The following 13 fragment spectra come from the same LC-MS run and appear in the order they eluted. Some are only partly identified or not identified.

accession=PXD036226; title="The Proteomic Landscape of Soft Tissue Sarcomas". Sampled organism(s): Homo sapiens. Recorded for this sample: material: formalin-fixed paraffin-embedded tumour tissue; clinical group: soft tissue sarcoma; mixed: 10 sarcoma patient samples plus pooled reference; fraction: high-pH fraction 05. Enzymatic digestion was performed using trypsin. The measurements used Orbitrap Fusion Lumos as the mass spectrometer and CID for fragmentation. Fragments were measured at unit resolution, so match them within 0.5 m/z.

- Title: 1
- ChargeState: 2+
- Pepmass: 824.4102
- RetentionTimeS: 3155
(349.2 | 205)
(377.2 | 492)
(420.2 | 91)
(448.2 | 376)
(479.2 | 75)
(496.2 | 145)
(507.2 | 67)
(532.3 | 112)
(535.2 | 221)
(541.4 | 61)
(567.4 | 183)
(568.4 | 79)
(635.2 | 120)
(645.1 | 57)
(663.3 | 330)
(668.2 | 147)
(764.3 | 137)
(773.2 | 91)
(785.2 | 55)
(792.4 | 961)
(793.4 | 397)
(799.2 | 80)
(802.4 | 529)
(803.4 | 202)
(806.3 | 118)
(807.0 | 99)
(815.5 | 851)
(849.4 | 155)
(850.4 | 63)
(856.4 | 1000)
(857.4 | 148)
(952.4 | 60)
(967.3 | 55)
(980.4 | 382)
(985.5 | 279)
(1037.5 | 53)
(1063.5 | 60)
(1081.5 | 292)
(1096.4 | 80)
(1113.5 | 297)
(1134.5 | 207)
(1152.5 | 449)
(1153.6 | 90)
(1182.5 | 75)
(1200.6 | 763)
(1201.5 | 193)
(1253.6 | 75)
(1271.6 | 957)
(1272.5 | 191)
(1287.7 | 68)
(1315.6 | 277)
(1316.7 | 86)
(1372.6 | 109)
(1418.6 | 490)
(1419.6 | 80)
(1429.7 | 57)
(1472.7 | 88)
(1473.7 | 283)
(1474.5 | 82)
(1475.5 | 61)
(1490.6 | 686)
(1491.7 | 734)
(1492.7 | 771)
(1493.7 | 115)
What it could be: {"(tmt)-FASQQ(deam)GMTAYGTR": 0.99}
Modified residues: a TMT 6/10/11-plex tag on the N-terminus and deamidation on Q5 | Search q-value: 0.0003 | Organism: Homo sapiens
Peaks accounted for:
* 349.2 = a1
* 377.2 = b1
* 420.2 = a2
* 448.2 = b2
* 479.2 = y4-NH3
* 496.2 = y4
* 507.2 = a3
* 535.2 = b3
* 567.4 = y5
* 568.4 = y5 M+1
* 663.3 = b4
* 668.2 = y6
* 764.3 = a5
* 792.4 = b5
* 793.4 = b5 M+1
* 799.2 = y7
* 815.5 = precursor-H2O(2+)
* 849.4 = b6
* 850.4 = b6 M+1
* 856.4 = y8
* 857.4 = y8 M+1
* 952.4 = a7
* 967.3 = y9-H2O
* 980.4 = b7
* 985.5 = y9
* 1063.5 = b8-H2O
* 1081.5 = b8
* 1096.4 = y10-NH3
* 1113.5 = y10
* 1134.5 = b9-H2O
* 1152.5 = b9
* 1153.6 = b9 M+1
* 1182.5 = y11-H2O
* 1200.6 = y11
* 1201.5 = y11 M+1
* 1253.6 = y12-H2O
* 1271.6 = y12
* 1272.5 = y12 M+1
* 1287.7 = a10
* 1315.6 = b10
* 1316.7 = b10 M+1
* 1372.6 = b11
* 1473.7 = b12
* 1474.5 = b12 M+1

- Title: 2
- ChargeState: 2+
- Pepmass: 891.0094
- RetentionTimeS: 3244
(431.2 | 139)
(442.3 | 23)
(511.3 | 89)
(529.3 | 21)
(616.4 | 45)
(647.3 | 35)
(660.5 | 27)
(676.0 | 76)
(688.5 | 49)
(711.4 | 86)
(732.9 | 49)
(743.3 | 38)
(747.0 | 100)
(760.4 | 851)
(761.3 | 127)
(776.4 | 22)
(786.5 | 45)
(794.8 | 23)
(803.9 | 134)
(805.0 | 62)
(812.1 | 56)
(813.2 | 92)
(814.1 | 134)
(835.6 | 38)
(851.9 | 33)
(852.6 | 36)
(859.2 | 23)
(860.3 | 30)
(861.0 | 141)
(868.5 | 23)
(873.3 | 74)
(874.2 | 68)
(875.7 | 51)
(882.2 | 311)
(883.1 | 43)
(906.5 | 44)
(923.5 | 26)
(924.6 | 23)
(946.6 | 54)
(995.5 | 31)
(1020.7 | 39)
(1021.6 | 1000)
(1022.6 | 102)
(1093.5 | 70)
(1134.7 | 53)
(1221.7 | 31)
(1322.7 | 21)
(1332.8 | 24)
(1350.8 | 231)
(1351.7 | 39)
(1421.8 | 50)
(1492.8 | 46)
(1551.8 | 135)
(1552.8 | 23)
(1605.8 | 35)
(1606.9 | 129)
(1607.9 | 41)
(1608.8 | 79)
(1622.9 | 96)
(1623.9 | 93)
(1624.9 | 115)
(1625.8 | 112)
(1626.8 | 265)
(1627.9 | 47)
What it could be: unidentified

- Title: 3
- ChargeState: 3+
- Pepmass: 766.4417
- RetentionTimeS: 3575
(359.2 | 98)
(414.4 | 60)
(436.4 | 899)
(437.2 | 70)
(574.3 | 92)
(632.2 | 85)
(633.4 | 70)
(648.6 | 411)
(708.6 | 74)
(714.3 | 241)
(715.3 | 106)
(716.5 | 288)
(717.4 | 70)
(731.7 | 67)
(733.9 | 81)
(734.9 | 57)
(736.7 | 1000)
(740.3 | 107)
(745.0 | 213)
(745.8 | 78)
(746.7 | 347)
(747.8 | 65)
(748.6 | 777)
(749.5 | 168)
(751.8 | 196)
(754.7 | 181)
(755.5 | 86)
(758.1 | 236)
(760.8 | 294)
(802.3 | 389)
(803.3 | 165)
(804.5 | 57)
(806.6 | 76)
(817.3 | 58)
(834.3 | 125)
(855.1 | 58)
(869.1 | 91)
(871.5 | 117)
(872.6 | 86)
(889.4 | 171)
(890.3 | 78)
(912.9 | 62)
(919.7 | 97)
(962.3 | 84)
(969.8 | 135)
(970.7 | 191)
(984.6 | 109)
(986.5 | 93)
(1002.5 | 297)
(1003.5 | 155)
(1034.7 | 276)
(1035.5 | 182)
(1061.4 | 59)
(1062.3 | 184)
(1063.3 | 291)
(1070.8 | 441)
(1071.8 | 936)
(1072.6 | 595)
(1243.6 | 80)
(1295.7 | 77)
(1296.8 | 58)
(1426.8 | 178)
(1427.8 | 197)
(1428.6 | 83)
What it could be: {"(tmt)-ETNLDSLPLVDTHSK(tmt)R(me)": 0.75, "(tmt)-ETNLDSLPLVD(me)THSK(tmt)R": 0.10}
Peaks accounted for for the first candidate:
* 359.2 = b1
* 436.4 = y5(2+)
* 574.3 = b3
* 648.6 = y9(2+)
* 714.3 = b11(2+)
* 748.6 = y11(2+)
* 760.8 = precursor-H2O(3+)
* 802.3 = b5
* 803.3 = b5 M+1
* 871.5 = y5
* 889.4 = b6
* 890.3 = b6 M+1
* 919.7 = y14(2+)
* 984.6 = b7-H2O
* 986.5 = y6
* 1002.5 = b7
* 1003.5 = b7 M+1
* 1295.7 = y9
* 1296.8 = y9 M+1
* 1426.8 = b11
* 1427.8 = b11 M+1

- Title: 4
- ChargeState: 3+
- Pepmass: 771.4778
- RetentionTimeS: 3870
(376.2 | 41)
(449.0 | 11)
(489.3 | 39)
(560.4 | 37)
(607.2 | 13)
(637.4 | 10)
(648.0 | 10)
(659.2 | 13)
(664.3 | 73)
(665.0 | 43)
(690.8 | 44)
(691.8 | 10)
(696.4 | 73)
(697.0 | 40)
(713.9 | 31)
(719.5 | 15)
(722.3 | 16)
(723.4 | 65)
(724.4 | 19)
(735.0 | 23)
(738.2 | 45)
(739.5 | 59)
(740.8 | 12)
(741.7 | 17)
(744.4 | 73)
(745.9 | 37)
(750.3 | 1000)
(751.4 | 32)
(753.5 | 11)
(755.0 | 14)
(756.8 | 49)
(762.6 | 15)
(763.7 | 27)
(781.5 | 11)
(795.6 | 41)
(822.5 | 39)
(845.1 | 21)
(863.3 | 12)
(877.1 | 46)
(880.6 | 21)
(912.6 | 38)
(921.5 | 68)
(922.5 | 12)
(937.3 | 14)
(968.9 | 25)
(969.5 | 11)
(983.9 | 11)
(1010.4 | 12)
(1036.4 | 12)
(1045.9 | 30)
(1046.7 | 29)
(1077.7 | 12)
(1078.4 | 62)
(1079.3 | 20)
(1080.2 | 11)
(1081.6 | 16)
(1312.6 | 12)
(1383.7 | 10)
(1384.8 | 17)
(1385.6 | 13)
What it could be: {"(tmt)-R(me)K(tmt)TVTAM(ox)DVVYALK(tmt)": 0.45, "(tmt)-RK(tmt)TVTAM(ox)D(me)VVYALK(tmt)": 0.35}
Organism: Homo sapiens
Peaks accounted for for the first candidate:
* 376.2 = y1
* 489.3 = y2
* 560.4 = y3
* 696.4 = b8(2+)
* 723.4 = y4
* 724.4 = y4 M+1
* 739.5 = b2-H2O
* 745.9 = b9(2+)
* 795.6 = b10(2+)
* 822.5 = y5
* 877.1 = b11(2+)
* 912.6 = b12(2+)
* 921.5 = y6
* 922.5 = y6 M+1

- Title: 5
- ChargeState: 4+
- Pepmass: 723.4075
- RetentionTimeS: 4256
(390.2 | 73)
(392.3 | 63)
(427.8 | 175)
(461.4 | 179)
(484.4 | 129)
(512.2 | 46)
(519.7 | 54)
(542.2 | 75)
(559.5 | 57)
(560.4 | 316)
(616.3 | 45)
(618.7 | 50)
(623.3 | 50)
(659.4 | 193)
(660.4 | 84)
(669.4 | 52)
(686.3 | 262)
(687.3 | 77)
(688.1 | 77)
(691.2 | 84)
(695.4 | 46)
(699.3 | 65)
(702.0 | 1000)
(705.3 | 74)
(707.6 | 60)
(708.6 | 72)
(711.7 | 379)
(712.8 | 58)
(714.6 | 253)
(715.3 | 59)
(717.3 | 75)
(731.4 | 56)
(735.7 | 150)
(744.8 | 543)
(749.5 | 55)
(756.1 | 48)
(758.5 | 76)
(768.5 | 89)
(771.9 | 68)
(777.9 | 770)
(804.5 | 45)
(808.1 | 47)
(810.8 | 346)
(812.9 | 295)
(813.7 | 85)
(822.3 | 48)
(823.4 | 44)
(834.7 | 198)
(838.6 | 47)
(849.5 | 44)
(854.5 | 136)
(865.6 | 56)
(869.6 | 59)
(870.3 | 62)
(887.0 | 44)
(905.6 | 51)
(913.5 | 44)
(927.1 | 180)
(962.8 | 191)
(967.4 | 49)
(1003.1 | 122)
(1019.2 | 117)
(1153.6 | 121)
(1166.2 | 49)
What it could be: not identified

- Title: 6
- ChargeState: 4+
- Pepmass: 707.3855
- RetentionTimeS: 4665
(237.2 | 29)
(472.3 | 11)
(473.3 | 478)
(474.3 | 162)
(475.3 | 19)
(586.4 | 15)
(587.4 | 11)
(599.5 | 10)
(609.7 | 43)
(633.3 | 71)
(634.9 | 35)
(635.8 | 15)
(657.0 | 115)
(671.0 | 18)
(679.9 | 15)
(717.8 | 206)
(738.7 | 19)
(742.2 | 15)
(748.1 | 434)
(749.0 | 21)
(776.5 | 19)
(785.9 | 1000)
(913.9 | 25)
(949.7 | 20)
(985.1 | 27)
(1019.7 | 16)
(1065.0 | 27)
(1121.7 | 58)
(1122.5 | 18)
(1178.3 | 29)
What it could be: no peptide assigned

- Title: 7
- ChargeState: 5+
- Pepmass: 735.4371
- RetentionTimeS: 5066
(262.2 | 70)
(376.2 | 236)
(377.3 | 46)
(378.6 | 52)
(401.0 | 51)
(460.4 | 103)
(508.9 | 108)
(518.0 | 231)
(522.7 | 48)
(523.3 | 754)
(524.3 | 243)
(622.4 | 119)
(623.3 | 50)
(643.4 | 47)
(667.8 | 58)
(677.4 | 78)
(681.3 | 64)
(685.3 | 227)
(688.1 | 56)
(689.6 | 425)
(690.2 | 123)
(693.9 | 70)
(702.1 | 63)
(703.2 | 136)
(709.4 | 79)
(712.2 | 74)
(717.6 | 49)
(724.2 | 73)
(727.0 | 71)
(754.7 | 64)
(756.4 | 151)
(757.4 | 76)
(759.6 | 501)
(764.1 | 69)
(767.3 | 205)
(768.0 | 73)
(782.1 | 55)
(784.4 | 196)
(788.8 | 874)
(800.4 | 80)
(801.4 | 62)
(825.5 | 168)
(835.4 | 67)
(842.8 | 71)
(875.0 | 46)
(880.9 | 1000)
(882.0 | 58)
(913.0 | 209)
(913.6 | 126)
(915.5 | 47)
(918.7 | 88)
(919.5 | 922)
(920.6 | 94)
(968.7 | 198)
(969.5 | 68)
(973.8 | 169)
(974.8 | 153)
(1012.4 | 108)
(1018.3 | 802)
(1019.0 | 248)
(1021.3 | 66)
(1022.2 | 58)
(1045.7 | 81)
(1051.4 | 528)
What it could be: unassigned

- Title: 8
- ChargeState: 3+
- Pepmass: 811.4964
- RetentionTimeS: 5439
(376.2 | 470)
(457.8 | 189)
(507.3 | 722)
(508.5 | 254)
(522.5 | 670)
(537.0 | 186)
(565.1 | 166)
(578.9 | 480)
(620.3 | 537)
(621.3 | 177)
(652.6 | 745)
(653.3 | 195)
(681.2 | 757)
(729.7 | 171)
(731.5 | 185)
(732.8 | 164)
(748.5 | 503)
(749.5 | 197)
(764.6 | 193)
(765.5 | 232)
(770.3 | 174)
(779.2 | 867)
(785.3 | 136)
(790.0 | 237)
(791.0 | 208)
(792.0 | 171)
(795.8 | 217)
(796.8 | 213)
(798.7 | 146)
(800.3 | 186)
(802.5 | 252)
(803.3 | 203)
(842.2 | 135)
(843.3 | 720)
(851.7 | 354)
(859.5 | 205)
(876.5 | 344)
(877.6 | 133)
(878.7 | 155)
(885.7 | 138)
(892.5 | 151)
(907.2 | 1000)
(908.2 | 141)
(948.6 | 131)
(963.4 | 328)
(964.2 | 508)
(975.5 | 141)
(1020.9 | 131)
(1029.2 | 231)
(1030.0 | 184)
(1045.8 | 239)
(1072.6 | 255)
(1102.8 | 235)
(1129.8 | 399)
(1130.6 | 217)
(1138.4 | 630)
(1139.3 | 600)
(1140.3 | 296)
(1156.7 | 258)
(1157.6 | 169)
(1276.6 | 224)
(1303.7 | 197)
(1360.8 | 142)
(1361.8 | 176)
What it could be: {"(tmt)-IAK(tmt)E(me)EIFGPVQQIMK(tmt)": 0.80, "(tmt)-IAK(tmt)EE(me)IFGPVQQIMK(tmt)": 0.10}
Organism: Homo sapiens
Peaks accounted for for the first candidate:
* 376.2 = y1
* 457.8 = b4(2+)
* 507.3 = y2
* 508.5 = y2 M+1
* 522.5 = b5(2+)
* 537.0 = y7(2+)
* 578.9 = b6(2+)
* 620.3 = y3
* 621.3 = y3 M+1
* 652.6 = b7(2+)
* 681.2 = b8(2+)
* 729.7 = b9(2+)
* 748.5 = y4
* 749.5 = y4 M+1
* 779.2 = b10(2+)
* 843.3 = b11(2+)
* 876.5 = y5
* 877.6 = y5 M+1
* 907.2 = b12(2+)
* 963.4 = b13(2+)
* 975.5 = y6
* 1029.2 = b14(2+)
* 1045.8 = y14(2+)
* 1072.6 = y7
* 1156.7 = b6
* 1157.6 = b6 M+1
* 1276.6 = y9
* 1303.7 = b7
* 1360.8 = b8

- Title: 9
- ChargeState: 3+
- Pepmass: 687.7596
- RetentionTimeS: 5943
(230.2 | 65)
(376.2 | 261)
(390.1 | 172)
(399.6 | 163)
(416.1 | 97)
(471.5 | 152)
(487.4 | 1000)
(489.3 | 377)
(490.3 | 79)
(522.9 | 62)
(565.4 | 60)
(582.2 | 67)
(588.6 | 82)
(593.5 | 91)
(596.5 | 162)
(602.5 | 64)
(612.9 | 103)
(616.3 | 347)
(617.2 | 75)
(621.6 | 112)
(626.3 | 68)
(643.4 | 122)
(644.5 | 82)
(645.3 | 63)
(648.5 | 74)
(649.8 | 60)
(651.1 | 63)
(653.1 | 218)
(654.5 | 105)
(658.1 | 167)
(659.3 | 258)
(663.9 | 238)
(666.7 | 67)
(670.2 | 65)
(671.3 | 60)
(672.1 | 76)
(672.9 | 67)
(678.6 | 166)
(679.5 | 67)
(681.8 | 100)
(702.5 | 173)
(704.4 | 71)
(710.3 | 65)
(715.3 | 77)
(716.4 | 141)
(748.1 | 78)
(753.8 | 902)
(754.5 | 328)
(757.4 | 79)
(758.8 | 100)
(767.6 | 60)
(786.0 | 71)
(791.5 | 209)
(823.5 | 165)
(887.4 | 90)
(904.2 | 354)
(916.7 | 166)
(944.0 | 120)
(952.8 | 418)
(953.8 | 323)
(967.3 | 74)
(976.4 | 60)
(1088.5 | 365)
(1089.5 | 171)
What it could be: none found

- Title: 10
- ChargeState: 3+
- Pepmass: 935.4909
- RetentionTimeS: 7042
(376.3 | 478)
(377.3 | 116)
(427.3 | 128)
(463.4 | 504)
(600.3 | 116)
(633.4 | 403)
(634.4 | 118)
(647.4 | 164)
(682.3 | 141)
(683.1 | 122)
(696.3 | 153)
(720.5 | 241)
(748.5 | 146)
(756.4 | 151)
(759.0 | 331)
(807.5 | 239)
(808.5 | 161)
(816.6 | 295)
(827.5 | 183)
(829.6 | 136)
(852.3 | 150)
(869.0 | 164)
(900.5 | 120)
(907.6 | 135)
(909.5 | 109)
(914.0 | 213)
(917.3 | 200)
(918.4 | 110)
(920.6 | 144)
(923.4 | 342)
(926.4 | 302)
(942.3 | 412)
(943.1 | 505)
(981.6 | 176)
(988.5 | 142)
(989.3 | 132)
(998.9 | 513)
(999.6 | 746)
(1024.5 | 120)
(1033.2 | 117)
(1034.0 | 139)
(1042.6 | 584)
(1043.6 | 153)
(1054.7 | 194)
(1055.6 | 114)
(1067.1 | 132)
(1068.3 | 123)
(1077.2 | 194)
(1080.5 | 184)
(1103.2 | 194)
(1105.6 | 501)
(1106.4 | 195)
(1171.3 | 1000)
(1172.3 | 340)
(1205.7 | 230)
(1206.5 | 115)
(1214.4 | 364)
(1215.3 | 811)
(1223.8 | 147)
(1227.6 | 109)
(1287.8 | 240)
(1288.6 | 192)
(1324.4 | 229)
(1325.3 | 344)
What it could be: {"(tmt)-VAMQ(deam)DATAQM(ox)AMLQFISSGLSK(tmt) selected as M+1": 0.40, "(tmt)-VAMQDATAQ(deam)M(ox)AMLQ(deam)FISSGLSK(tmt)": 0.15, "(tmt)-VAMQ(deam)DATAQM(ox)AMLQ(deam)FISSGLSK(tmt)": 0.15, "(tmt)-VAM(ox)Q(deam)DATAQMAMLQ(deam)FISSGLSK(tmt)": 0.05}
Peaks accounted for for the first candidate:
* 376.3 = y1
* 377.3 = y1 M+1
* 463.4 = y2
* 633.4 = y4
* 634.4 = y4 M+1
* 720.5 = y5
* 748.5 = b12(2+)
* 807.5 = y6
* 808.5 = y6 M+1
* 829.6 = y13(2+)
* 869.0 = b14(2+)
* 920.6 = y7
* 942.3 = b15(2+)
* 998.9 = b16(2+)
* 1042.6 = b17(2+)
* 1077.2 = b18-H2O(2+)
* 1105.6 = b19-H2O(2+)
* 1171.3 = b20(2+)
* 1205.7 = b21-H2O(2+)
* 1214.4 = b21(2+)

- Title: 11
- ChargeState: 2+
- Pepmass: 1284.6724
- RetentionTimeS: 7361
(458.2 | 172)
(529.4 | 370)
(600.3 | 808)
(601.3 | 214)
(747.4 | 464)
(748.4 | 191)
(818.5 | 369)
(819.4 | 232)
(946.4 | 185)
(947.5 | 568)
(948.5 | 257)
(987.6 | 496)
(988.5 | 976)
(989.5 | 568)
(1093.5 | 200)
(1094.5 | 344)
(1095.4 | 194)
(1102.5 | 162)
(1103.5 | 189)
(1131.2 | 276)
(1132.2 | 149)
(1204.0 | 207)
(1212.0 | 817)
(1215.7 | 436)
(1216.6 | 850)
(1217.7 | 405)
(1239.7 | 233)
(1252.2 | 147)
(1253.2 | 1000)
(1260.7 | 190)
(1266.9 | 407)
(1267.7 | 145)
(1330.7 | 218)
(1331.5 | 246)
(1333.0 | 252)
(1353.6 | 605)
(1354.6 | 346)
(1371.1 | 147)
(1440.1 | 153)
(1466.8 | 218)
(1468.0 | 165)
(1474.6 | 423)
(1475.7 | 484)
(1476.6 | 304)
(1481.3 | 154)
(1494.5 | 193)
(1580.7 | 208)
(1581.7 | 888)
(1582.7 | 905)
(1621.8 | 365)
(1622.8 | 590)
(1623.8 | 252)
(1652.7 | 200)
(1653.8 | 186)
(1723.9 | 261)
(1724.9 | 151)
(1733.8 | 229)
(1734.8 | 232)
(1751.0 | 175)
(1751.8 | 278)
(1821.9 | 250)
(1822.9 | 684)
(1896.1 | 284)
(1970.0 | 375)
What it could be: {"(tmt)-EVAAFAQ(deam)FGSDLDAATQQLLSR": 0.95}
Modified residues: a TMT 6/10/11-plex tag on the N-terminus and deamidation on Q7 | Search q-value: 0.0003 | Organism: Homo sapiens
Peaks accounted for:
* 458.2 = b2
* 529.4 = b3
* 600.3 = b4
* 601.3 = b4 M+1
* 747.4 = b5
* 748.4 = b5 M+1
* 818.5 = b6
* 819.4 = b6 M+1
* 947.5 = b7
* 948.5 = b7 M+1
* 987.6 = y9
* 1094.5 = b8
* 1095.4 = b8 M+1
* 1102.5 = y10
* 1215.7 = y11
* 1330.7 = y12
* 1353.6 = b11
* 1354.6 = b11 M+1
* 1466.8 = b12
* 1468.0 = b12 M+1
* 1474.6 = y14
* 1475.7 = y14 M+1
* 1581.7 = b13
* 1582.7 = b13 M+1
* 1621.8 = y15
* 1652.7 = b14
* 1653.8 = b14 M+1
* 1723.9 = b15
* 1724.9 = b15 M+1
* 1733.8 = y16-NH3
* 1734.8 = y16-NH3 M+1
* 1751.0 = y16
* 1821.9 = y17

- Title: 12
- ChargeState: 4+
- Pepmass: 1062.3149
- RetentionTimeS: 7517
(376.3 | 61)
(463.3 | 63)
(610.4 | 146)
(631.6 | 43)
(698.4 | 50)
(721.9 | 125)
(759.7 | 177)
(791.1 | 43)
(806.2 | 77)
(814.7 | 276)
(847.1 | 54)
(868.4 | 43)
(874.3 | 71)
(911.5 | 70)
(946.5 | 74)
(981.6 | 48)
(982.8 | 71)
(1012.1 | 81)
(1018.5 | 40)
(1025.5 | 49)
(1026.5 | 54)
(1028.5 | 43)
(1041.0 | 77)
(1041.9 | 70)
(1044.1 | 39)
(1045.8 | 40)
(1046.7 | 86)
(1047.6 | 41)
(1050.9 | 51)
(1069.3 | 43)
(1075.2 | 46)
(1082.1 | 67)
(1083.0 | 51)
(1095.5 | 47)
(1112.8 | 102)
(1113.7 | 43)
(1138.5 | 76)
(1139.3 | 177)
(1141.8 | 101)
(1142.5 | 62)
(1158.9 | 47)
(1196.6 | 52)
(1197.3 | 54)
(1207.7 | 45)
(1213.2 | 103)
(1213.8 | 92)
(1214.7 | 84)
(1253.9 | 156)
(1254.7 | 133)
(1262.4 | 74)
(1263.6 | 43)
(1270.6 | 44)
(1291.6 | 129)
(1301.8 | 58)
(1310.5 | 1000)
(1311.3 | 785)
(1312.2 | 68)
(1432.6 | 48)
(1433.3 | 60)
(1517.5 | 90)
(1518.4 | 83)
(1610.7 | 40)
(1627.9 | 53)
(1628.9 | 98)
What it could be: none found

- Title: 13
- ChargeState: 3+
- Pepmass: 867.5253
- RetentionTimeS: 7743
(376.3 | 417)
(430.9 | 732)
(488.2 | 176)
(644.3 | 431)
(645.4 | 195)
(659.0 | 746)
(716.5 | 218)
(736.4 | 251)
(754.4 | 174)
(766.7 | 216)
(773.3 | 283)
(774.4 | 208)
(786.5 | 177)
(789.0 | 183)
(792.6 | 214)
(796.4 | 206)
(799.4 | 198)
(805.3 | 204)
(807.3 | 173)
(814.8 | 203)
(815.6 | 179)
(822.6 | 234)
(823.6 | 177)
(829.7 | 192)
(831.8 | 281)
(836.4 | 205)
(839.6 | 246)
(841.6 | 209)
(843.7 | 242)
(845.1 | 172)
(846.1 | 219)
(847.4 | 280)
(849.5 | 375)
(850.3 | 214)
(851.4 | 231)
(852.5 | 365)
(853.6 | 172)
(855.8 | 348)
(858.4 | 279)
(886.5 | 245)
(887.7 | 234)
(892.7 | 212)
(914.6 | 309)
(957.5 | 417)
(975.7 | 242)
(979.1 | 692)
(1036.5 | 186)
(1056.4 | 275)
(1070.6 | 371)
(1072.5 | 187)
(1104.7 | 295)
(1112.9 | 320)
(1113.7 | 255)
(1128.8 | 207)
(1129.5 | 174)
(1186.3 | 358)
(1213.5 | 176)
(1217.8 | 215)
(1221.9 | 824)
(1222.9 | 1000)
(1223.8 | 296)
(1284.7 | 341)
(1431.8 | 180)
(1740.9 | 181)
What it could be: no reliable match